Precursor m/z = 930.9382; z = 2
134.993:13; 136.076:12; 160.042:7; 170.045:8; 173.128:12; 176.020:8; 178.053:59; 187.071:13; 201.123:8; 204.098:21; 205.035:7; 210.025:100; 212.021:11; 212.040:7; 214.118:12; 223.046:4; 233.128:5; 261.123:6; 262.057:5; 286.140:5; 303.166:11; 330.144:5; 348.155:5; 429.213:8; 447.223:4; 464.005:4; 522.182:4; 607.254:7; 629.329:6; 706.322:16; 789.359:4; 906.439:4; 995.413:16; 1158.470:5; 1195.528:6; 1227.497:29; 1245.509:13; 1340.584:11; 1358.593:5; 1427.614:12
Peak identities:
| m/z | ion |
|---|---|
| 204.098 | y2 +NA |
| 303.166 | y3 +V |
| 201.123 | b2 +TV |
| 906.439 | b8 |
| 1195.528 | b11 +SSD |
| 1358.593 | b12 +Y |
| 187.071 | y2-NH3 |
| 286.140 | y3-NH3 |
| 629.329 | b6-H2O |
| 789.359 | b7-H2O |
| 1340.584 | b12-H2O |
| 1427.614 | b13-H2O |
| 173.128 | a2 |
| 330.144 | internal PYS-H2O |
| 348.155 | internal PYS |
| 447.223 | internal VPYS |
| 607.254 | internal PYSVC(cam) |
| 706.322 | internal PYSVC(cam)V |
| 136.076 | Y immonium |
Interpretation: TVPYSVC(cam)VSSDYSIVNA [probable]
Theoretical neutral mass: 1859.8611 Da; Protein match: Serine/threonine-protein kinase Sgk3 (SGK3, Q96BR1); Position in protein: 457-473; Precursor neutral mass: 1859.862 Da; Order not fixed by the main ion series: T1-V2, P3-V8, S9-D11, S13-I14, N16-A17

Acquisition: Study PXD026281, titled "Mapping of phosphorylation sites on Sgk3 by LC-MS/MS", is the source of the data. Sample source (organism): Homo sapiens. Enzyme: Glu-C. The instrument in this experiment was Q Exactive. Fragment peaks have been charge-reduced to 1+ wherever their charge could be determined.